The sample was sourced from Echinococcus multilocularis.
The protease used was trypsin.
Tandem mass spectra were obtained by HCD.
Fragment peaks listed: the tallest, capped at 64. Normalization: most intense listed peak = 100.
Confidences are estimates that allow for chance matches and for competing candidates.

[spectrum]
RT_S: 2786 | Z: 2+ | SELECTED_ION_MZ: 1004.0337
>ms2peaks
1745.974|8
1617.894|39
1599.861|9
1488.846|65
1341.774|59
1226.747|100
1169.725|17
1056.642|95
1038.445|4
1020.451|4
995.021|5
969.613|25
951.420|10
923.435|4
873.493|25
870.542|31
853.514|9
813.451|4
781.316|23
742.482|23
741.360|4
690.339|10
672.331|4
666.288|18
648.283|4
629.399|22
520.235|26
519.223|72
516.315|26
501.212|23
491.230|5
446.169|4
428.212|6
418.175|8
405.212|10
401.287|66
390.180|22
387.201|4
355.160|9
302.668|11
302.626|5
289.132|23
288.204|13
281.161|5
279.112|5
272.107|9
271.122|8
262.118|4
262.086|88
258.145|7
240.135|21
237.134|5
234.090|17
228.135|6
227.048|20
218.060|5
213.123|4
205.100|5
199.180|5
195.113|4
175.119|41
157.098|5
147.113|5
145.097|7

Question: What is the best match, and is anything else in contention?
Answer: TC[Carbamidomethyl]KEFDGLSVQLLDLIR
Match confidence: 99%

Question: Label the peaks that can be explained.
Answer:
  1226.75 y11
  1056.64 y9
  262.09 b2
  519.22 b4
  401.29 y3
  1488.85 y13
  1341.77 y12
  175.12 y1
  1617.89 y14
  870.54 y7
  516.32 y4
  969.61 y8
  873.49 y15^2
  501.21 b4-18
  781.32 b6
  289.13 int(C[Carbamidomethyl]K)
  742.48 y6
  390.18 b3
  629.40 y5
  240.14 int(KE-18)
  666.29 b5
  234.09 a2
  1169.73 y10
  288.20 y2
  951.42 b8
  405.21 int(KEF)
  1599.86 y14-18
  853.51 y7-17
  418.18 int(C[Carbamidomethyl]KE)
  1745.97 y15
  258.15 int(KE)
  228.14 int(VQ)
  995.02 parent-18^2
  491.23 a4
  387.20 int(KEF-18)
  1020.45 b9-18
  648.28 b5-18
  923.44 a8

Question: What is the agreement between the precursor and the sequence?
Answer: The expected m/z is 1004.0326, making the error +1.1 ppm.

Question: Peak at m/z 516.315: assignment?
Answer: mz=516.315; ion=y4; description=the last 4 residues (DLIR), charge 1+

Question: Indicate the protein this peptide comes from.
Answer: Endophilin B1 (EmuJ_000550800, A0A068Y7A4), residues 217 to 233; number of other genes with the same peptide: 1.

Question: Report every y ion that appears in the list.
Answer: y1, y2, y3, y4, y5, y6, y7, y8, y9, y10, y11, y12, y13, y14 and y15.